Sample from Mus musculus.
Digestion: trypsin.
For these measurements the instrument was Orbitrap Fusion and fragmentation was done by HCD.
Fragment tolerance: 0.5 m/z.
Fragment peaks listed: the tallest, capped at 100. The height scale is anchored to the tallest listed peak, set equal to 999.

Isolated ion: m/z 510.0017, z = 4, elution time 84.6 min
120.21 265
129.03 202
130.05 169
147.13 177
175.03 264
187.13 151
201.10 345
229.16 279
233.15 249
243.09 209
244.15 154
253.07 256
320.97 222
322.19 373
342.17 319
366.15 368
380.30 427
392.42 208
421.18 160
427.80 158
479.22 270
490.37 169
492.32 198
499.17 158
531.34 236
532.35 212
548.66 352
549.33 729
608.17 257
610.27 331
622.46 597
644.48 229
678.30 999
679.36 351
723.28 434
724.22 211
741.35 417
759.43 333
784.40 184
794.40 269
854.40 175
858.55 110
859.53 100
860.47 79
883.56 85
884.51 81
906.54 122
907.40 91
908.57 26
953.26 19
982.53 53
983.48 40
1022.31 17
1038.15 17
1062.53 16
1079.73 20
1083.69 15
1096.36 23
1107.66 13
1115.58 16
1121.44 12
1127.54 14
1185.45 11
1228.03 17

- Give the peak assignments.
  147.13 (y1 +K), 610.27 (y5), 741.35 (y6 +M), 854.40 (y7 +I), 427.80 (y7(2+)), 982.53 (y8 +Q), 1096.36 (y9 +N), 548.66 (y9(2+)), 622.46 (y10(2+) +F), 253.07 (b2 +DH), 366.15 (b3 +L), 479.22 (b4 +L), 608.17 (b5 +E), 723.28 (b6 +D), 794.40 (b7 +A), 129.03 (y1-18), 724.22 (b6 iso1), 983.48 (y8 iso1)

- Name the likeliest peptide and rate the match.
  DHLLEDAFNQIMGYSRK [secure]